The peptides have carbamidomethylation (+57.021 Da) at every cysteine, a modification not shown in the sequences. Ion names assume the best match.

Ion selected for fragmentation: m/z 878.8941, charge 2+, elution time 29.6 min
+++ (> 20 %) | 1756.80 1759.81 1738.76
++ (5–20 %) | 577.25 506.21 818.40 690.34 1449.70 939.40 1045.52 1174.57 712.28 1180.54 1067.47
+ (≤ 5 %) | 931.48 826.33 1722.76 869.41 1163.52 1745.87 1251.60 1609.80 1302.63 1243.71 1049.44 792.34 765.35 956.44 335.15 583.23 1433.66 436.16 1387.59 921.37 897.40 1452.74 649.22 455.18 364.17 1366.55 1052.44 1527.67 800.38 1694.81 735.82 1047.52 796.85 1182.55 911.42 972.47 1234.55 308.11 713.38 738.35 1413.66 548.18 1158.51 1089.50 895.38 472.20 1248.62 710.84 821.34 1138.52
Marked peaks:
y_2 +CR	335.15
y_4 +GN	506.21
y_5 +A	577.25
y_6 +I	690.34
y_7 +Q	818.40
y_8 +L	931.48
y_9 +N	1045.52
y_10 +E	1174.57
y_11 +Q	1302.63
y_12 +F	1449.70
b_2 +FC	308.11
b_3 +F	455.18
b_4 +Q	583.23
b_5 +E	712.28
b_6 +N	826.33
b_7 +L	939.40
b_8 +Q	1067.47
b_9 +I	1180.54
b_10 +A	1251.60
y_13-NH3++	796.85
b_8-H2O	1049.44
b_9-NH3	1163.52
b_10-NH3	1234.55
precursor	1756.80
Candidate: FCFQENLQIAGNCR
Posterior probability: 99%
PTMs: only the fixed ones
Molecular formula: C74H113N23O23S2
Mass error: -4.8 ppm
Matched intensity: 65%
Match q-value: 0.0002
Protein match: NADH dehydrogenase subunit 11 (nad11, A0A222AK80)
Residues: 33-46
Protein's organism: Phytophthora nicotianae
Precursor neutral mass: 1755.774 Da
Stretches of unproven order: F1-C2, G11-N12, C13-R14

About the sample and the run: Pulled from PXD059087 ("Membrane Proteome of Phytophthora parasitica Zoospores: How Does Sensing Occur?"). The sample was obtained from Phytophthora nicotianae. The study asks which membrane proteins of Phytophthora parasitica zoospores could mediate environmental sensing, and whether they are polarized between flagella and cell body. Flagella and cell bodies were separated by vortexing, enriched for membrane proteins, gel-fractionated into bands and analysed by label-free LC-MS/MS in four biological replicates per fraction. Experimental condition: material: zoospore flagella membrane fraction; time: zoospore stage; medium: V8 liquid medium, then 2% water agar for 7 days, zoospores released in water; extract: membrane-enriched (Mem-PER), SDS-PAGE gel band in-gel tryptic digest. Protein cleavage by trypsin. MS/MS acquired on timsTOF Pro.